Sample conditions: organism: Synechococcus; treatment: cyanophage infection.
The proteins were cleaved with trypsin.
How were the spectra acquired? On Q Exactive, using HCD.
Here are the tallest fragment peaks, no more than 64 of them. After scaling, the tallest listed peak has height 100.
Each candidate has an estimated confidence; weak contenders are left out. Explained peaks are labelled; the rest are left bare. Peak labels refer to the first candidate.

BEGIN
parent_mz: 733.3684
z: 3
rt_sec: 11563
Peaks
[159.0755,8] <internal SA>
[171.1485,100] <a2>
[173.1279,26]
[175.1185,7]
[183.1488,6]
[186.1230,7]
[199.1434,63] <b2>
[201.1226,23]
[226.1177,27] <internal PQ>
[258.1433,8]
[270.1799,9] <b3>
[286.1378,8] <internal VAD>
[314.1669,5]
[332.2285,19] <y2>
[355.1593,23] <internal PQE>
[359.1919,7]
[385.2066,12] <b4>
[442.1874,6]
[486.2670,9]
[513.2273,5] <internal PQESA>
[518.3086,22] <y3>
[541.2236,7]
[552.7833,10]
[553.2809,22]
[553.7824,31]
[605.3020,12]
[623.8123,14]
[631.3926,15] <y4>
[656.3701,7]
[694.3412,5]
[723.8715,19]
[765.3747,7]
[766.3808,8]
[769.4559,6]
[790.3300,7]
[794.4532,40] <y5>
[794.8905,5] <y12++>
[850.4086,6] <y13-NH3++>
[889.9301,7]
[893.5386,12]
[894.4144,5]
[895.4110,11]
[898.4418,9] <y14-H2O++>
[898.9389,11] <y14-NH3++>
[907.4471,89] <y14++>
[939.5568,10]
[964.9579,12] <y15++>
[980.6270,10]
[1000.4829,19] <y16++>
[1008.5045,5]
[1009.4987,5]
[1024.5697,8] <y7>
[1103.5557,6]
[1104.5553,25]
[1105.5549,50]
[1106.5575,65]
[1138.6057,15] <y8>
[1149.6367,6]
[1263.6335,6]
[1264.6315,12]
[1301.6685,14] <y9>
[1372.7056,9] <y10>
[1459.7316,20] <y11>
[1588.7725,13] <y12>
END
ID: VVADPQESAYNMVYLWK[Carbamidomethyl]K
Certainty: weak, 50%
Not ruled out: VVADPQESAYNMVYLWKK[Carbamidomethyl] (very weak, 20%); another sequence or form (very weak, 30%)
Positional isomers that this scan does not fully resolve.
Measured neutral mass: 2197.083 Da